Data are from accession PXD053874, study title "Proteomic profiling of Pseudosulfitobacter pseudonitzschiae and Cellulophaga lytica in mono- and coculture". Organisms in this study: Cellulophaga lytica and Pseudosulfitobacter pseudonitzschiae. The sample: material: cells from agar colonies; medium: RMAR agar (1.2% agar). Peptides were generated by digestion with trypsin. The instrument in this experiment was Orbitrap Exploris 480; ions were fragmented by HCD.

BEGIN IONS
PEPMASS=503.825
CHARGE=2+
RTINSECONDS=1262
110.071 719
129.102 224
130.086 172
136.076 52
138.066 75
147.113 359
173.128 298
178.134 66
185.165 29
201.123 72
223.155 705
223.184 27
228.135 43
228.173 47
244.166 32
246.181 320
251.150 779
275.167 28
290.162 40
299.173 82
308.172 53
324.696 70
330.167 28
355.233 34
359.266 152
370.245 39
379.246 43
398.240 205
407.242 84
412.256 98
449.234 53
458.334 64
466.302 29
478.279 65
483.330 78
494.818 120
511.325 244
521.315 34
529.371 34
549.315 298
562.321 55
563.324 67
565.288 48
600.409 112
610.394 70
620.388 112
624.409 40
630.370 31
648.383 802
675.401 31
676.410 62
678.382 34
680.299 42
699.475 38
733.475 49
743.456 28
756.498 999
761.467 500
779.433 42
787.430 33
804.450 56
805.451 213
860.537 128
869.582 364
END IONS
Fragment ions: 110.071 (imm H), 129.102 (y1-H2O), 130.086 (y1-NH3), 147.113 (y1), 223.155 (a2), 228.135 (int(GVA)), 228.173 (y2-H2O), 246.181 (y2), 251.150 (b2), 290.162 (b3-H2O), 299.173 (int(GVAA)), 308.172 (b3), 324.696 (b7++), 355.233 (int(AAVI)), 359.266 (y3), 379.246 (a4), 407.242 (b4), 458.334 (y4), 478.279 (b5), 494.818 (parent-H2O++), 529.371 (y5), 549.315 (b6), 600.409 (y6), 620.388 (a7), 630.370 (b7-H2O), 648.383 (b7), 699.475 (y7), 733.475 (a8), 743.456 (b8-H2O), 756.498 (y8), 761.467 (b8), 860.537 (b9), 869.582 (y9)
Possible peptides: {"HLGVAAVIVK": "99%"}
Mods: none
Chemical formula: C47H83N13O11
Calculated monoisotopic mass: 1005.6335 Da
Matched intensity: 77%
Bond coverage: 9 of 9
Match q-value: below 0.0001
Residues whose order the peaks leave open: none
Another precursor seems to contribute: SIEIISSGAK/2 at m/z 502.79, with 201.123 (b2), 330.167 (b3), 449.234 (y5), 562.321 (y6), 675.401 (y7), 804.450 (y8)